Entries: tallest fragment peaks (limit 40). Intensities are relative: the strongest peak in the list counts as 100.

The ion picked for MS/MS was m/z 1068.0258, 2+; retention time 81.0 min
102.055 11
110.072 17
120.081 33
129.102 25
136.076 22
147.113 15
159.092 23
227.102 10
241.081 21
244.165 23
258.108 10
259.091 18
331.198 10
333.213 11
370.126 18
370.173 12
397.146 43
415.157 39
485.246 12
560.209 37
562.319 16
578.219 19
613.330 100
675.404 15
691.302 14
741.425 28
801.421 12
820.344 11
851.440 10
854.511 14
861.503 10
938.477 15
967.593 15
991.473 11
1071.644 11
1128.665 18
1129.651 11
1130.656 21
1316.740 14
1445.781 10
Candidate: QEEEEFNTGPLSVLTQSVK - probable, 90%
Modified residues: none
Precursor error: -2.8 ppm
Bonds covered: 8 of 18
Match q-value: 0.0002
Source protein: Probable small nuclear ribonucleoprotein Sm D2 (SmD2, Q9VI10)
Position in protein: 18-36
Species: Drosophila melanogaster
Observed mass: 2134.037 Da
Fragment ions:
147.113,y1
333.213,y3
562.319,y5
675.404,y6
861.503,y8
1071.644,y10
1128.665,y11
258.108,b2
129.102,y1-18
241.081,b2-17
370.126,b3-17
370.173,NTGP internal
102.055,imm(E)
120.081,imm(F)

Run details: The sample was obtained from Drosophila melanogaster. The digesting enzyme was trypsin. Mass spectrometer: Q Exactive. Fragmentation method: HCD.